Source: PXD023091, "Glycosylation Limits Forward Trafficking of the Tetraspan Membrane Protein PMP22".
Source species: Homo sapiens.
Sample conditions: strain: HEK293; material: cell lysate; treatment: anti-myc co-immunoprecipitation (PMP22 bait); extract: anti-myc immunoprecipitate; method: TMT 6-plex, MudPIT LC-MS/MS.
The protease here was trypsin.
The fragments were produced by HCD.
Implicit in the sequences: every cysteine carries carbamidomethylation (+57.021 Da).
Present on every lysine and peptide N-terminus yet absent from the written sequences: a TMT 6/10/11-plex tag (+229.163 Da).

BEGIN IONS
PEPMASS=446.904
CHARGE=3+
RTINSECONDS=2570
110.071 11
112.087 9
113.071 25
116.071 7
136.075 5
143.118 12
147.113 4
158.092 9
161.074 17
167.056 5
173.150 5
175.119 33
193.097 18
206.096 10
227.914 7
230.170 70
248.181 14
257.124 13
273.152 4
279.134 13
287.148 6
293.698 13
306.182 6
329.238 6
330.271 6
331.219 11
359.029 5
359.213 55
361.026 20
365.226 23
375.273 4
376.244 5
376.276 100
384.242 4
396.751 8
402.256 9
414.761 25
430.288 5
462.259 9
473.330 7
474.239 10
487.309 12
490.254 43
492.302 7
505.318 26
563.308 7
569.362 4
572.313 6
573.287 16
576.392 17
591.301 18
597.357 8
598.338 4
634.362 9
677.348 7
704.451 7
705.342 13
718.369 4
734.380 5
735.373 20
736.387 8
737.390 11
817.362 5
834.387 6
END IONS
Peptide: EMTNEEK
P(correct): 99%
Chemical formula: C50[13C]8H97N11[15N]2O20S
Cleavages seen: 6 of 6
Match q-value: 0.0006
Observed mass: 1337.690 Da
Stretches of unproven order: none
Assigned peaks:
230.170,cleaved tag
331.219,a1
359.213,b1
376.276,y1
462.259,a2
487.309,y2-18
490.254,b2
505.318,y2
563.308,a3
573.287,b3-18
591.301,b3
634.362,y3
677.348,a4
705.342,b4
817.362,b5-17
834.387,b5